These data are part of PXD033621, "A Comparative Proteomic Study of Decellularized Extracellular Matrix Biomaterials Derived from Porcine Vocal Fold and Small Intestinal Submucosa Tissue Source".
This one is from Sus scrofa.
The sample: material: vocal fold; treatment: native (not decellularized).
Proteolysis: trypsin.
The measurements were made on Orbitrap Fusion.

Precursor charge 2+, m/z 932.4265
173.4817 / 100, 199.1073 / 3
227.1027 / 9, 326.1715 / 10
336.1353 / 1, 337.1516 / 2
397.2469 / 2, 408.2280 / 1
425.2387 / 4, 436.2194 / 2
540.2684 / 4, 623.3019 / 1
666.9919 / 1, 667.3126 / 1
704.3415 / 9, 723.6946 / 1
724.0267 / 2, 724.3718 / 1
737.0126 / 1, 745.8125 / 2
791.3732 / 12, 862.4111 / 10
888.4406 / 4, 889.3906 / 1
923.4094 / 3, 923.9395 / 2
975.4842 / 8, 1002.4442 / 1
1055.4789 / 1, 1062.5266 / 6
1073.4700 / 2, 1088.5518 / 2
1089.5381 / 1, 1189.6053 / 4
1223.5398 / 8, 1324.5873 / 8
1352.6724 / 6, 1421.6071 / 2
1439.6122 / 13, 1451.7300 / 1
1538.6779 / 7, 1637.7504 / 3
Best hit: PEVVDTC[Carboxymethyl]SLASPASIC[Carboxymethyl]R
Conf.: high, 99%
PTMs: carboxymethylation on C7 and carboxymethylation on C16; Chemical formula: C76H126N20O30S2; Calculated mass: 1862.8390 Da; Precursor error: -0.3 ppm; Bond coverage: 11 of 16; Measured neutral mass: 1862.838 Da
Peak identities: y(13) at 1439.6122, y(7) at 791.3732, y(8) at 862.4111, b(3) at 326.1715, b(2) at 227.1027, y(6) at 704.3415, y(11) at 1223.5398, y(12) at 1324.5873, y(9) at 975.4842, y(14) at 1538.6779, y(10) at 1062.5266, b(5) at 540.2684, b(4) at 425.2387, y(15) at 1637.7504, a(2) at 199.1073, y(13)-18 at 1421.6071, a(4) at 397.2469, b(10) at 1073.4700, b(9) at 1002.4442, b(10)-18 at 1055.4789, y(2) at 336.1353, b(6)-18 at 623.3019